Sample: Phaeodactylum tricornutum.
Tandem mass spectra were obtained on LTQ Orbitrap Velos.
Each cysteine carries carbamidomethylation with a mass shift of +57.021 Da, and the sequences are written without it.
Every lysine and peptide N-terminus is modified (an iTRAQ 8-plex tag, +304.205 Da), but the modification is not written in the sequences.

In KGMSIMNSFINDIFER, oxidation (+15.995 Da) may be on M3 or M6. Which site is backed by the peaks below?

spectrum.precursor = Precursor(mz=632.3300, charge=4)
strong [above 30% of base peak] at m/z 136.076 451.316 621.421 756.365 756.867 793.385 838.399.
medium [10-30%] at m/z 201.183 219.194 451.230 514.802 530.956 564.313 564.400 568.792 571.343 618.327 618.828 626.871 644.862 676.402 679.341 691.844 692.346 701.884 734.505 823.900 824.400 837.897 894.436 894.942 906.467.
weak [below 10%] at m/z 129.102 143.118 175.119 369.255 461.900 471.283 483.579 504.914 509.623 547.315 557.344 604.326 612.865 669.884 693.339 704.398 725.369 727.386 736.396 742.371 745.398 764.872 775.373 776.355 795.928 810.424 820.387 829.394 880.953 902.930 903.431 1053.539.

On the basis of b4 2+ at 514.802, b5 2+ at 571.343 and y11 2+ at 693.339, the site that fits is M3, not M6. Position of the modification: M3. Written out: KGM(ox)SIMNSFINDIFER.

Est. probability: 0.99
Peak identities: 175.119 y1, 369.255 b1 2+, 451.230 y3, 471.283 b3 2+, 514.802 b4 2+, 564.313 y4, 571.343 b5 2+, 679.341 y5, 693.339 y11 2+, 775.373 y6-H2O, 776.355 y6-NH3, 793.385 y6, 906.467 y7, 1053.539 y8